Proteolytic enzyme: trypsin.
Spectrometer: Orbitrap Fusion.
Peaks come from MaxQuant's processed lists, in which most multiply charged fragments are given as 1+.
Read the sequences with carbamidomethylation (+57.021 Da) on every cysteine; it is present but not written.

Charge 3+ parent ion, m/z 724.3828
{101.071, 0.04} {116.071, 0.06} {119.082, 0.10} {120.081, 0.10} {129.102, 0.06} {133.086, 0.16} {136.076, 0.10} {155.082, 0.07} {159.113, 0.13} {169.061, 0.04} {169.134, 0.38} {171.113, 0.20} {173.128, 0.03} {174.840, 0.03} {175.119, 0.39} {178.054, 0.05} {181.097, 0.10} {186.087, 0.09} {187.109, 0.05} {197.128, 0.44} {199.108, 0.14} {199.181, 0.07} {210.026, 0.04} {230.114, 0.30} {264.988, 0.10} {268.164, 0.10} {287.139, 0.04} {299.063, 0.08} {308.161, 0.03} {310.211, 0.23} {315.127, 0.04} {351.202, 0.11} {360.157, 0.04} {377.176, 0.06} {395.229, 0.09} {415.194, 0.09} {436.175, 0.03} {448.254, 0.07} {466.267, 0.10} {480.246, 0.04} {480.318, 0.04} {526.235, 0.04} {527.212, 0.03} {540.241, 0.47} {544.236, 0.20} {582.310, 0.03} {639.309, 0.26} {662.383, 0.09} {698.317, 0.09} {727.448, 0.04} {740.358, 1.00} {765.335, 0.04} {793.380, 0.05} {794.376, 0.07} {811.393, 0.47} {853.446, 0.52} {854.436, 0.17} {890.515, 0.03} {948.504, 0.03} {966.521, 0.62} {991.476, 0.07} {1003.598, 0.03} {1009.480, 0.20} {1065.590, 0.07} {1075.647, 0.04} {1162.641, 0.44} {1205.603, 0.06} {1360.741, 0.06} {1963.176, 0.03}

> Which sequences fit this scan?
#1 TQGQEPGLPTPVIITVYSDR, confident, 99%

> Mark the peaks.
ion	m/z
immonium Q	101.071
immonium Y	136.076
internal PG	155.082
internal PV-CO	169.134
internal GL	171.113
y1+	175.119
internal PT-H2O	181.097
internal QG	186.087
internal PV	197.128
internal PT	199.108
b2+	230.114
internal PGL	268.164
b3+	287.139
internal PVI	310.211
internal GQE	315.127
y3-NH3+	360.157
y3+	377.176
internal PTPV	395.229
b4+	415.194
internal PGLPT	466.267
b5-H2O+	526.235
b5-NH3+	527.212
y4+	540.241
b5+	544.236
y5+	639.309
b7+	698.317
y6+	740.358
b8-H2O+	793.380
b8-NH3+	794.376
b8+	811.393
y7+	853.446
y8-H2O+	948.504
y8+	966.521
b10-H2O+	991.476
b10+	1009.480
y9+	1065.590
y10+	1162.641
b12+	1205.603
y12+	1360.741

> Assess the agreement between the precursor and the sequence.
Calculation gives m/z 724.3829, hence an error of -0.2 ppm.

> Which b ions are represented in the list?
b2, b3, b4, b5, b7, b8, b10 and b12.

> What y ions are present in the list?
y1, y3, y4, y5, y6, y7, y8, y9, y10 and y12.